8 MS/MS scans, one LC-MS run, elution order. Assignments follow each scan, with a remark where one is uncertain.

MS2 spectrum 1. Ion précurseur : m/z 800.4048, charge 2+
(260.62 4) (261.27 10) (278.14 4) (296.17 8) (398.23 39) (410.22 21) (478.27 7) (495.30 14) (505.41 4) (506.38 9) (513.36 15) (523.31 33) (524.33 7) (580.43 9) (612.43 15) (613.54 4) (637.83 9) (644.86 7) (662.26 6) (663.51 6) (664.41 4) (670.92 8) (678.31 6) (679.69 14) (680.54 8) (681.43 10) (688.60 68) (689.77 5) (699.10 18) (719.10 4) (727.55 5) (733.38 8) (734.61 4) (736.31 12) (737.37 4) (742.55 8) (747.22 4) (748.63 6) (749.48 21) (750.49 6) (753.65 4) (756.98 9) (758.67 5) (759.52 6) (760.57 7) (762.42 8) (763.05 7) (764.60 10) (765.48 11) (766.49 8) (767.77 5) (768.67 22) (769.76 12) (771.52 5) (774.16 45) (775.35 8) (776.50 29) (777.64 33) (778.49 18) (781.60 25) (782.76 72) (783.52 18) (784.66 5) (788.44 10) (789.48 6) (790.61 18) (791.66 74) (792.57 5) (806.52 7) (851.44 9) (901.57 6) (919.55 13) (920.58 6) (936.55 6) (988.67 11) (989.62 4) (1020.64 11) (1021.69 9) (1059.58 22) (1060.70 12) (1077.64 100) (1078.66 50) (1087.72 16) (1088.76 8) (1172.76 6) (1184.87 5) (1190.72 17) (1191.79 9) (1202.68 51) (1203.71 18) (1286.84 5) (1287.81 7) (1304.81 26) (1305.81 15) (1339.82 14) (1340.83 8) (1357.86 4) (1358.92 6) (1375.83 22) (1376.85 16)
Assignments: 398.23 is y3 +H(cam)GK; 513.36 is y4 +D; 612.43 is y5 +V; 749.48 is y6 +H; 806.52 is y7 +G; 919.55 is y8 +I; 1020.64 is y9 +T; 1077.64 is y10 +G; 1190.72 is y11 +I; 1304.81 is y12 +N; 1375.83 is y13 +A; 688.60 is y13^2; 756.98 is y14^2 +H; 296.17 is b3 +SHA; 410.22 is b4 +N; 523.31 is b5 +I; 580.43 is b6 +G; 681.43 is b7 +T; 851.44 is b9 +IG; 988.67 is b10 +H; 1087.72 is b11 +V; 1202.68 is b12 +D; 699.10 is b13^2 +H(cam); 788.44 is y7-18; 901.57 is y8-18; 1059.58 is y10-18; 1172.76 is y11-18; 1286.84 is y12-18; 1287.81 is y12-17; 1357.86 is y13-18; 278.14 is b3-18; 505.41 is b5-18; 506.38 is b5-17; 663.51 is b7-18; 776.50 is b8-18; 495.30 is y4-18 or a5; 791.66 is precursor-18^2; 524.33 is b5 13C; 613.54 is y5 13C; 750.49 is y6 13C; 920.58 is y8 13C; 989.62 is b10 13C; 1021.69 is y9 13C; 1060.70 is y10-18 13C; 1078.66 is y10 13C; 1088.76 is b11 13C; 1191.79 is y11 13C; 1203.71 is b12 13C; 1305.81 is y12 13C; 1376.85 is y13 13C
Best match: SHANIGTIGHVDH(cam)GK
Probability: 0.70
Alternatives: none in contention

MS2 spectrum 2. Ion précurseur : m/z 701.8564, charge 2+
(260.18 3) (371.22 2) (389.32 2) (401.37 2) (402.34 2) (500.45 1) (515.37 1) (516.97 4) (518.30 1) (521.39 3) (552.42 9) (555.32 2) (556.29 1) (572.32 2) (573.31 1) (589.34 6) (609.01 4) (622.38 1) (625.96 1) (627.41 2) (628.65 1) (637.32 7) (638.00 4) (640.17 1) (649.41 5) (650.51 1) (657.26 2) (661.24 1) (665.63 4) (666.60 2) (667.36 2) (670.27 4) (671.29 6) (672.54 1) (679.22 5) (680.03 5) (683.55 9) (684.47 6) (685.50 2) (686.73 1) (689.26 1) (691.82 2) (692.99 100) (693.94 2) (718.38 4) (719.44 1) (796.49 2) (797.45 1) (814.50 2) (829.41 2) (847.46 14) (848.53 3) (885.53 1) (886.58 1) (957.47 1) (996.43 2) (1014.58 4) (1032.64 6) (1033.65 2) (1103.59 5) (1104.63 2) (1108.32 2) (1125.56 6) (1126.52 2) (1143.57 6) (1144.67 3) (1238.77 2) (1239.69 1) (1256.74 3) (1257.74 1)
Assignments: 260.18 is y2 +LK; 589.34 is y5 +AEE; 718.38 is y6 +E; 847.46 is y7 +E; 1032.64 is y8 +K(cam); 516.97 is y8^2; 1103.59 is y9 +A; 552.42 is y9^2; 609.01 is y10^2 +I; 637.32 is y11^2 +G; 1143.57 is b10; 829.41 is y7-18; 796.49 is b7-18; 996.43 is b9-18; 1125.56 is b10-18; 692.99 is precursor-18^2; 719.44 is y6 13C; 848.53 is y7 13C; 1033.65 is y8 13C; 1104.63 is y9 13C; 1144.67 is b10 13C
Best match: EGIAK(cam)EEAEELK
Probability: 0.75
Alternatives: none in contention

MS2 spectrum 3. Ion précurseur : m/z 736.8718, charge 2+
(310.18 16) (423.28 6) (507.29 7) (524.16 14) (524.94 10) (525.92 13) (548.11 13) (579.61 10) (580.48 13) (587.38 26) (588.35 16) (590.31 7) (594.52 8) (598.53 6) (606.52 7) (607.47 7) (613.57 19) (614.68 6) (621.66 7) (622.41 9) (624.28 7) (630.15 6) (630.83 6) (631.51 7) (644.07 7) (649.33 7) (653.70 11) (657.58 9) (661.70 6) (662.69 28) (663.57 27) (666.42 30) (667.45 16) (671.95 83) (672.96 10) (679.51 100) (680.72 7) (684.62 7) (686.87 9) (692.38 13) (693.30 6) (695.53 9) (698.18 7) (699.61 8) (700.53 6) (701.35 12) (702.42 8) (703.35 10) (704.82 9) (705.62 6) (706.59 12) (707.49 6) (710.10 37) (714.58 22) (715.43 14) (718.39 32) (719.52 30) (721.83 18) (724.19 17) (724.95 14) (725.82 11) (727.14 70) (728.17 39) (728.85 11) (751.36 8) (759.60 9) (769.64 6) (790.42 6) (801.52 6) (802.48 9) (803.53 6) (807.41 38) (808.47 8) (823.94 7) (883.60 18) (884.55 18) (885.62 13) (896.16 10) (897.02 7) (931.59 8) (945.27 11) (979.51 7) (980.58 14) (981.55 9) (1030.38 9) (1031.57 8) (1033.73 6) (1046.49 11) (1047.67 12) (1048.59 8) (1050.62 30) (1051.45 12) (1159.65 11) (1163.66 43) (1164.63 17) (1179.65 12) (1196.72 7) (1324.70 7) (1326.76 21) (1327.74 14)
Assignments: 310.18 is y2 +YK; 423.28 is y3 +I; 666.42 is y6 +TAA; 981.55 is y9 +SID; 679.51 is y12^2 +GYR; 692.38 is b6; 807.41 is b7 +D; 979.51 is b9 +TA; 1050.62 is b10 +A; 1163.66 is b11 +I; 1326.76 is b12 +Y; 649.33 is y6-17; 790.42 is b7-17; 667.45 is y6 13C; 693.30 is b6 13C; 808.47 is b7 13C; 1051.45 is b10 13C; 1164.63 is b11 13C; 1327.74 is b12 13C
Best match: N(deam)GYRSIDTAAIYK
Probability: 0.95
Alternatives: none in contention
Matched intensity: 27%
Backbone bonds with an ion: 8 of 12

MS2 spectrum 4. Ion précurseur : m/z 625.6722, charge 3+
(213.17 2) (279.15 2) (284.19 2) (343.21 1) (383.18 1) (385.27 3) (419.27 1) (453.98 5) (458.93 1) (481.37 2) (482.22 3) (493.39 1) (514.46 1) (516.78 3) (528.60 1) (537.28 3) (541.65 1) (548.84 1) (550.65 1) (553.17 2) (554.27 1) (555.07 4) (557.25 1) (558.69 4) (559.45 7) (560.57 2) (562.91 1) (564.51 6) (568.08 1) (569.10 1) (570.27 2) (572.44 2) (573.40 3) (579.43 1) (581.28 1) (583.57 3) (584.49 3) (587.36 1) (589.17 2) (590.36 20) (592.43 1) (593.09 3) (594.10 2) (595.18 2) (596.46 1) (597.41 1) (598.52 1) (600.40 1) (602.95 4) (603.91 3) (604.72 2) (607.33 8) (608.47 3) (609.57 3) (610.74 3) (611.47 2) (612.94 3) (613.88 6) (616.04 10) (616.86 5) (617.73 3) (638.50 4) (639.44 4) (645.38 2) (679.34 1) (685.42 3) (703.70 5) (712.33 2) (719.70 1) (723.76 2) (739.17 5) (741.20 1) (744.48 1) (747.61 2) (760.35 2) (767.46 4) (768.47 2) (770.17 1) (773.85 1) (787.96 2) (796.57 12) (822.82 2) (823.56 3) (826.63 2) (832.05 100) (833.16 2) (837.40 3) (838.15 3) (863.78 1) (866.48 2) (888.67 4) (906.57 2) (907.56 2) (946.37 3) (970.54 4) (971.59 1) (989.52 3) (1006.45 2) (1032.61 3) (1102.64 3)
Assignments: 796.57 is y15^2; 832.05 is y16^2 +A; 888.67 is y17^2 +I; 213.17 is b2 +VI
Best match: VIANAEGN(deam)RTTPSVVAFK
Probability: 0.90
Alternatives: VIAN(deam)AEGNRTTPSVVAFK (confidence 0.05)
Same sequence; the site is what is uncertain.
Matched intensity: 31%
Backbone bonds with an ion: 3 of 17

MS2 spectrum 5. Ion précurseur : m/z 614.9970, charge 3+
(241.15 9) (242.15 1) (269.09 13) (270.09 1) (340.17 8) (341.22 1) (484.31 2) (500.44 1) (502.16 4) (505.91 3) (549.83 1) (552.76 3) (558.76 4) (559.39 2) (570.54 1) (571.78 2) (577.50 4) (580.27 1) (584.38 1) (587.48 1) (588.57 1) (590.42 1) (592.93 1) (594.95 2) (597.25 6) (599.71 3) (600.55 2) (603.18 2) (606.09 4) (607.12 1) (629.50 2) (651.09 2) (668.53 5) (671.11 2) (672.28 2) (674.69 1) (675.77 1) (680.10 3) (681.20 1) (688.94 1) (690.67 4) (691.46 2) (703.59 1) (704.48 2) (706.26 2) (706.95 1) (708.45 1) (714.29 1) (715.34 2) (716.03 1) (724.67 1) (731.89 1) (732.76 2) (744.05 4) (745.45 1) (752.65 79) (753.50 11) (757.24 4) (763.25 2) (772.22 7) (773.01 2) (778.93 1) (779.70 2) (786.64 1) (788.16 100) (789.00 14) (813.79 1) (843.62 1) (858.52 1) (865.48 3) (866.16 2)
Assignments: 505.91 is y8^2; 668.53 is y11^2 +PID; 752.65 is y13^2 +PA; 788.16 is y14^2 +A; 269.09 is b2 +(+26)-LE; 340.17 is b3 +A; 241.15 is a2
Best match: (+26)-LEAPAPIDRNIYVMSK
Probability: 0.30
Alternatives: none in contention

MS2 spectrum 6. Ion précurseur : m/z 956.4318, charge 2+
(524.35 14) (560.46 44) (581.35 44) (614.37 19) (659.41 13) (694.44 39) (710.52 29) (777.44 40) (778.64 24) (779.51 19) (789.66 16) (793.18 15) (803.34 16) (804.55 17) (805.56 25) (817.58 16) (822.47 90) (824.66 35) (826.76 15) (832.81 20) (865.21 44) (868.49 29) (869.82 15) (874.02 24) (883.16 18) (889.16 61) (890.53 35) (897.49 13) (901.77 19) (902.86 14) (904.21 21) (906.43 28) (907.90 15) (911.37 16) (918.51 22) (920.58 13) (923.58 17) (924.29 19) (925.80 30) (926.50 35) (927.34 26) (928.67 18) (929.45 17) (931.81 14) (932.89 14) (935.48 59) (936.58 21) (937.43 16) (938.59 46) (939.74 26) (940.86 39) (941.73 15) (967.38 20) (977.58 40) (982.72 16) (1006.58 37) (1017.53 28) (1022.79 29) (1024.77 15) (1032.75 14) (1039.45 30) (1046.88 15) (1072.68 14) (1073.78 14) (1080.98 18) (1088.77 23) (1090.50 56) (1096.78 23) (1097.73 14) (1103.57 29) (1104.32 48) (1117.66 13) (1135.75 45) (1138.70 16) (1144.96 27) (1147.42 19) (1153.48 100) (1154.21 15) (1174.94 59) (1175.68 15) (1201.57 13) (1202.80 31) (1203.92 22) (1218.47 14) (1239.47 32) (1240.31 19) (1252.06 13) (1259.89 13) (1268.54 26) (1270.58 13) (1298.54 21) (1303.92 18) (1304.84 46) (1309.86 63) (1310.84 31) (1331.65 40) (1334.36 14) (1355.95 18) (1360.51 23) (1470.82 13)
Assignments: 524.35 is y4; 581.35 is y5 +G; 694.44 is y6 +L; 822.47 is y7 +Q; 935.48 is y8 +I; 1006.58 is y9 +A; 1135.75 is y10 +E; 1470.82 is y13 +DGY; 793.18 is y14^2 +N; 614.37 is b6; 777.44 is b7 +Y; 906.43 is b8 +E; 977.58 is b9 +A; 1090.50 is b10 +I; 1331.65 is b12 +QL; 918.51 is y8-17; 1117.66 is y10-18; 1201.57 is b11-17; 778.64 is b7 13C; 936.58 is y8 13C
Best match: (+26)-TAENDGYEAIQLGFDDK
Probability: 0.75
Alternatives: none in contention

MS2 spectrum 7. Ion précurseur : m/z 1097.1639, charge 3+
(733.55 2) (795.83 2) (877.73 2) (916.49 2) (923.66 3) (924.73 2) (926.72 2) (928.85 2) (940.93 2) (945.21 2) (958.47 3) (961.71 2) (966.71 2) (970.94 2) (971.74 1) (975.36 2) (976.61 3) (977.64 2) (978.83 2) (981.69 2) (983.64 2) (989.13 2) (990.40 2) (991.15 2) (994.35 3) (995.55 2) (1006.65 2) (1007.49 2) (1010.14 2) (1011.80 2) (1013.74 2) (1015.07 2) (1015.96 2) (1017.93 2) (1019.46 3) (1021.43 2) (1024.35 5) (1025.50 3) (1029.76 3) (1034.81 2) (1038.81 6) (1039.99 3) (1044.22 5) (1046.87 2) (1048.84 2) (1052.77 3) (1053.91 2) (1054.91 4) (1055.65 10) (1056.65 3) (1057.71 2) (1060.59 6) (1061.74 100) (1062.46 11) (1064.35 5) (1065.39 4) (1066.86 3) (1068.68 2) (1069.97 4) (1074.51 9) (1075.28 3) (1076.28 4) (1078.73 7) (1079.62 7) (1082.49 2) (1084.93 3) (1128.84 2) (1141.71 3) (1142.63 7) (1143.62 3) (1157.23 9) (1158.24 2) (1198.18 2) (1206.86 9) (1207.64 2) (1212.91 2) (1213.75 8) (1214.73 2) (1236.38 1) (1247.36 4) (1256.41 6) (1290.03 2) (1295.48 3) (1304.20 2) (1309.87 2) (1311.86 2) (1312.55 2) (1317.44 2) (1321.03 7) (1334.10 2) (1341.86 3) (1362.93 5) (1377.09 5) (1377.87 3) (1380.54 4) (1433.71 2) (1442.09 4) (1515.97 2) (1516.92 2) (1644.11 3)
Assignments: 1055.65 is y9; 1142.63 is y10 +S; 1213.75 is y11 +A; 926.72 is y16^2; 1206.86 is y21^2; 976.61 is b9; 1074.51 is b19^2; 977.64 is b9 13C; 1056.65 is y9 13C; 1143.62 is y10 13C; 1214.73 is y11 13C
Best match: GFTTELEVVEGM(ox)Q(deam)FDRGYASPYMVTDSDK
Probability: 0.70
Alternatives: GFTTELEVVEGM(ox)QFDRGYASPYMVTDSDK as its M+1 isotope (confidence 0.20)
Either deamidation, or the instrument picked a heavier isotope.

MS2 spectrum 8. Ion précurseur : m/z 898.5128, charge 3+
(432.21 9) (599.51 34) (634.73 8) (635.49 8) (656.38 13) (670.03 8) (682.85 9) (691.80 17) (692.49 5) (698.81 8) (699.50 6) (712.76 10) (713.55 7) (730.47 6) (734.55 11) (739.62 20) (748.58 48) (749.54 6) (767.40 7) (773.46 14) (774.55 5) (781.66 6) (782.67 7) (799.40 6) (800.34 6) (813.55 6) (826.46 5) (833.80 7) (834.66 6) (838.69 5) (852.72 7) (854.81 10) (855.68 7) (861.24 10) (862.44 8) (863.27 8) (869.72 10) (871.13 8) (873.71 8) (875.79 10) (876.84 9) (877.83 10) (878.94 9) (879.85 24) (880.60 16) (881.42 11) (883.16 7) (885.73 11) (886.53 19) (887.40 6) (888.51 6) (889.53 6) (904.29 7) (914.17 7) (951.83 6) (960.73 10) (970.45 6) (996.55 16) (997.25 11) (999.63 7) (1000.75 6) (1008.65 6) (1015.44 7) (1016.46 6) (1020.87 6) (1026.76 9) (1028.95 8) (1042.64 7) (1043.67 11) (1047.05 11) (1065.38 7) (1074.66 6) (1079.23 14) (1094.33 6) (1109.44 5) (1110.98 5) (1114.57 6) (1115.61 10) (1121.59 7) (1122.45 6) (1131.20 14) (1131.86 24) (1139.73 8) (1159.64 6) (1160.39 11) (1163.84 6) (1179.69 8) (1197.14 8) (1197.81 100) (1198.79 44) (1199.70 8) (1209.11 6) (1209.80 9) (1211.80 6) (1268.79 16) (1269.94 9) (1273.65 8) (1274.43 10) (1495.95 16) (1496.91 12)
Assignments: 432.21 is y4; 773.46 is y7 +DLL; 886.53 is y8 +L; 999.63 is y9 +L; 1197.81 is y11 +PT; 1268.79 is y12 +A; 691.80 is y13^2 +L; 1197.14 is y23^2; 799.40 is b7; 1139.73 is b11; 656.38 is b13^2 +GD; 1495.95 is b15 +LA; 748.58 is b15^2; 904.29 is b18^2 +PTL; 960.73 is b19^2 +L; 1074.66 is b21^2 +DL; 1131.20 is b22^2 +L; 1159.64 is b23^2 +G; 1008.65 is b10-18; 739.62 is b15-18^2; 1179.69 is b12-17 or y11-18; 774.55 is y7 13C; 887.40 is y8 13C; 1198.79 is y11 13C; 1269.94 is y12 13C
Best match: EGITLREGGILGDLAPTLLDLLGVEK as its M+1 isotope
Probability: 0.90
Alternatives: none in contention
Matched intensity: 39%
Backbone bonds with an ion: 12 of 25

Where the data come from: Taxonomy: Bacillus subtilis subsp. subtilis str. 168. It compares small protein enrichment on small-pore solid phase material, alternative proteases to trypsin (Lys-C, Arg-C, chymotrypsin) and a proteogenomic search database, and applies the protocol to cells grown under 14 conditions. Sample conditions: strain: 168 trp+; material: cells (intracellular proteins); extract: Lys-C digest; method: LTQ Orbitrap Elite, CID. The peptides come from proteins digested with trypsin. The peptide ions were fragmented by CID. Low-resolution MS/MS; allow 0.5 m/z on fragment masses.